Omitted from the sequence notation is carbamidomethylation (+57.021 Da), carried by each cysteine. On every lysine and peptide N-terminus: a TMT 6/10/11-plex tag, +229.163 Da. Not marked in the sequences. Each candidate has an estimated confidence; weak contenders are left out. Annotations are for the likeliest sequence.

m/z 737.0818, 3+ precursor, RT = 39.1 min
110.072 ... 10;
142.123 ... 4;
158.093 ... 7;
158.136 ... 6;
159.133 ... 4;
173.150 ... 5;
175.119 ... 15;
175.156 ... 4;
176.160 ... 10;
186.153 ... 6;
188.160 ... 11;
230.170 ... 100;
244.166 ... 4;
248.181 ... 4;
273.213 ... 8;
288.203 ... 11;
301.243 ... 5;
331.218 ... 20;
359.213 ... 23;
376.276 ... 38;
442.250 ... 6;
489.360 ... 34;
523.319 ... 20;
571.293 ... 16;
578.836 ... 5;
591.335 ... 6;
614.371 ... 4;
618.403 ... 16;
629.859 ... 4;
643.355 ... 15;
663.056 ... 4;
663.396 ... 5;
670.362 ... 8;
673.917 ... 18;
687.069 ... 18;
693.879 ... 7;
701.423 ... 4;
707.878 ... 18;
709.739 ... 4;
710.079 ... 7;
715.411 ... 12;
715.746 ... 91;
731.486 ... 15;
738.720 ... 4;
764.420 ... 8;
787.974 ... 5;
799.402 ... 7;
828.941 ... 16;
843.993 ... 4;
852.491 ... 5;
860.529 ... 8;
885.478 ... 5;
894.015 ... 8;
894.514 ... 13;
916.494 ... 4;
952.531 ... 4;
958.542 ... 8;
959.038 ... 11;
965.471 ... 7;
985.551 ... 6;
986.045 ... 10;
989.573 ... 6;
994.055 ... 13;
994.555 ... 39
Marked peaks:
y1 +K	376.276
y2 +L	489.360
y3 +E	618.403
y4 +L	731.486
y5 +E	860.529
y6 +E	989.573
y7(2+) +K	673.917
y9(2+) +VE	787.974
y10(2+) +E	852.491
b1 +E	359.213
b2-64	442.250
b3-64	571.293
b4-64	670.362
b5-64	799.402
a1	331.218
p-64(3+)	715.746
tag ion	230.170
Match: EM(ox)EVEKEELELK, high
Formula: C88[13C]12H168N17[15N]3O32S
Calculated mass: 2208.2168 Da
Mass error: +3.1 ppm
Intensity explained: 50%
Bonds covered: 10 of 11
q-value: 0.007
Protein's organism: Mus musculus

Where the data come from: Sample source (organism): Mus musculus. Sample details: strain: C57BL/6 background; material: tibialis anterior muscle; health: mixed: healthy and Duchenne muscular dystrophy models; time: 80 weeks of age; multiplexed genotypes: wild type, mdx, mdx52 (3 mice each); fraction: IEF fraction 33. The proteins underwent trypsin digestion. Which instrument and fragmentation? Q Exactive and HCD.